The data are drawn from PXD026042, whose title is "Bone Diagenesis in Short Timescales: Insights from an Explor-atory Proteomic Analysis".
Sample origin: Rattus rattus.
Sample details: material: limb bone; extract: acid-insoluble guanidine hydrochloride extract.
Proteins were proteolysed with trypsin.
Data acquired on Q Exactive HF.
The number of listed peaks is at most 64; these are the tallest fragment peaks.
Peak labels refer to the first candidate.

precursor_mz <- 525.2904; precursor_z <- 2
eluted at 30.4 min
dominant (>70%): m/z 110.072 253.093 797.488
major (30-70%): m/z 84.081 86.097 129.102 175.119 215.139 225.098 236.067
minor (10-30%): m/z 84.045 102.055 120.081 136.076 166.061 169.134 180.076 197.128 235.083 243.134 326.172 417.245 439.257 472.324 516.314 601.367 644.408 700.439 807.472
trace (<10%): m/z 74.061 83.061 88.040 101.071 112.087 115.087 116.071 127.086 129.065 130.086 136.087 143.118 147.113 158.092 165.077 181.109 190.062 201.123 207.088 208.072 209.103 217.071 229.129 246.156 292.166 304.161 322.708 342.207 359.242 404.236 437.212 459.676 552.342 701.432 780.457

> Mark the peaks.
175.119 [y1 +R], 246.156 [y2 +A], 359.242 [y3 +L], 472.324 [y4 +L], 601.367 [y5 +E], 700.439 [y6 +V], 797.488 [y7 +P], 253.093 [b2 +DH], 158.092 [y1-17], 229.129 [y2-17], 780.457 [y7-17], 235.083 [b2-18], 88.040 [a1], 225.098 [a2], 169.134 [internal PV-28], 197.128 [internal PV], 215.139 [internal EL-28], 243.134 [internal EL], 326.172 [internal PVE], 439.257 [internal PVEL], 552.342 [internal PVELL], 84.045 [immonium E-18], 86.097 [immonium L/I], 102.055 [immonium E], 110.072 [immonium H], 112.087 [immonium R-17]

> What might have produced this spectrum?
DHPVELLAR [0.99]

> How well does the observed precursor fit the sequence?
From the calculated m/z, 525.2905, an error of -0.3 ppm follows.

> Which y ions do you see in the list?
y1, y2, y3, y4, y5, y6 and y7.

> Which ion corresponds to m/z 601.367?
m/z 601.367 is labelled y5, which refers to the last 5 residues (ELLAR), charge 1+.

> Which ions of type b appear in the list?
b2.